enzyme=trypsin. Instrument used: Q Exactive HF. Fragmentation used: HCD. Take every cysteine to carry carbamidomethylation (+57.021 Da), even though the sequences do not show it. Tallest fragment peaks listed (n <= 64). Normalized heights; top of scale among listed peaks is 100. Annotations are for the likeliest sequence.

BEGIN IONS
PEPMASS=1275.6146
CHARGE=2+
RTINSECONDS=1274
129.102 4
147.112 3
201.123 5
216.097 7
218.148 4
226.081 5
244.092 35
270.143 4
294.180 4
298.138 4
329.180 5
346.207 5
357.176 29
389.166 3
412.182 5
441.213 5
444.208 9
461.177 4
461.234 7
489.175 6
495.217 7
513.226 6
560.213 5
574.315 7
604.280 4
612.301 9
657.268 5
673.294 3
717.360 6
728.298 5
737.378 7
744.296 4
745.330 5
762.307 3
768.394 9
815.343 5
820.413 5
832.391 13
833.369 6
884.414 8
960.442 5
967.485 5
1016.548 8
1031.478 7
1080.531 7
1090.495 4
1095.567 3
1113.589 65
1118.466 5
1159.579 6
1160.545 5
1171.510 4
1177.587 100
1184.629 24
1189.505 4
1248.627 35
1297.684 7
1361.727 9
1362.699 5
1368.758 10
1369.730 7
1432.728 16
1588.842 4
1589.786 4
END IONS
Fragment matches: 147.11 [y_1 +K], 218.15 [y_2 +A], 346.21 [y_3 +Q], 461.23 [y_4 +D], 574.32 [y_5 +L], 737.38 [y_6 +Y], 884.41 [y_7 +M[+15.9949]], 1080.53 [y_9 +PV], 1177.59 [y_10 +P], 1248.63 [y_11 +A], 1361.73 [y_12 +I], 1432.73 [y_13 +A], 1588.84 [y_15 +GV], 244.09 [b_2 +NE], 357.18 [b_3 +L], 444.21 [b_4 +S], 745.33 [b_7 +SVD], 1118.47 [b_11], 1189.51 [b_12 +A], 129.10 [y_1-H2O], 201.12 [y_2-NH3], 820.41 [y_7-CH4SO], 1113.59 [y_10-CH4SO], 1159.58 [y_10-H2O], 1160.55 [y_10-NH3], 1184.63 [y_11-CH4SO], 226.08 [b_2-H2O], 513.23 [b_5-H2O], 612.30 [b_6-H2O], 728.30 [b_7-NH3], 1171.51 [b_12-H2O], 216.10 [a_2], 329.18 [a_3], 294.18 [int. PPV], 389.17 [int. SSVD], 441.21 [int. PPVM[+15.9949]], 604.28 [int. PPVM[+15.9949]Y], 717.36 [int. PPVM[+15.9949]YL]
Plausible peptides: {"NELSSVDGCGVAIAPPVM[+15.9949]YLDQAK": "99%"}
Molecular formula: C109H176N28O38S2
Error: +0.2 ppm
Matched intensity: 76%
Bond coverage: 17 of 23
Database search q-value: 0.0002